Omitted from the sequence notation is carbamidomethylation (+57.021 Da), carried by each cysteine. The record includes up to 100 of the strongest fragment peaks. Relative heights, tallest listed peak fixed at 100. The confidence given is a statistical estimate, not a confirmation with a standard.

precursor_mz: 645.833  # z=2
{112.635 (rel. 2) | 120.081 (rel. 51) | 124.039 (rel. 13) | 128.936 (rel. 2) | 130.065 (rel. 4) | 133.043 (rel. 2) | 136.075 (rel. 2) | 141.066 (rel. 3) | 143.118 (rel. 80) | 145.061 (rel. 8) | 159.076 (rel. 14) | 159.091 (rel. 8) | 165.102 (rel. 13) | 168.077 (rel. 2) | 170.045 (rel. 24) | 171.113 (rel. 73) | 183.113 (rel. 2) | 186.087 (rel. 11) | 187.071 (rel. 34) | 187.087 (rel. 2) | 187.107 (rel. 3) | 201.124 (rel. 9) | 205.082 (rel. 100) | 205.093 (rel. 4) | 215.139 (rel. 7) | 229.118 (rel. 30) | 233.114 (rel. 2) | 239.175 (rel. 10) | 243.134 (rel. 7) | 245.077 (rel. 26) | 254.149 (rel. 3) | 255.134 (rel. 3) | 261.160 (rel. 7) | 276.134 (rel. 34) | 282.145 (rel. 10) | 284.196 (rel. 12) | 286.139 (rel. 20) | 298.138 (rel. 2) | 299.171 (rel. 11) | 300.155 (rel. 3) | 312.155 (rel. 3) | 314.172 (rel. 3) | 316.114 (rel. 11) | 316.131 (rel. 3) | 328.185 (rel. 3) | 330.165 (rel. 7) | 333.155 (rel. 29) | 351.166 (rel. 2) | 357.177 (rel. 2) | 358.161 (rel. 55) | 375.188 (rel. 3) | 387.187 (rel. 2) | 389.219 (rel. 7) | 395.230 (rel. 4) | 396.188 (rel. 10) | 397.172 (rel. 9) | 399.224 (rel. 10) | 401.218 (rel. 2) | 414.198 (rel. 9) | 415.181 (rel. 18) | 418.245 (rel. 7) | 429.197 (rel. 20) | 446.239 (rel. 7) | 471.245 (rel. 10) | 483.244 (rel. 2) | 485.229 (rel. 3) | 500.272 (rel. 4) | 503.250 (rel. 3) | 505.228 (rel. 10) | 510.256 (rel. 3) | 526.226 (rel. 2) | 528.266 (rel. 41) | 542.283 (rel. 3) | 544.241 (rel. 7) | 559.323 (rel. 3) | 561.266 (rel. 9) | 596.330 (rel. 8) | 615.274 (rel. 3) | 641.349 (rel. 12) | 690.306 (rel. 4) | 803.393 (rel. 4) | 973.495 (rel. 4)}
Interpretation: AVIDEIFQGLDA (prob. 99%)
Modifications: none; Chemical formula: C58H91N13O20; Share of listed intensity explained: 72%; Precursor neutral mass: 1289.651 Da; Stretches of unproven order: A1-V2, D11-A12
Ions assigned: 120.08 = F immonium, 143.12 = a2, 171.11 = b2, 186.09 = internal QG, 187.07 = y2-H2O, 201.12 = internal ID-CO, 205.08 = y2, 215.14 = internal EI-CO, 229.12 = internal ID, 243.13 = internal EI, 245.08 = internal DE, 261.16 = internal IF, 276.13 = internal FQ, 284.20 = b3, 286.14 = internal GLD, 299.17 = internal QGL, 300.16 = y3-H2O, 328.19 = internal VID, 333.16 = internal FQG, 357.18 = y4-H2O, 358.16 = internal IDE, 375.19 = y4, 389.22 = internal IFQ, 399.22 = b4, 414.20 = internal QGLD, 446.24 = internal IFQG, 471.25 = internal IDEI, 485.23 = y5-H2O, 500.27 = a5, 503.25 = y5, 505.23 = internal DEIF, 510.26 = b5-H2O, 528.27 = b5, 641.35 = b6, 973.50 = b9

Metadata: The material is from Homo sapiens. Conditions of this sample: material: sputum. The proteins had been digested by trypsin. Instrument | Q Exactive HF.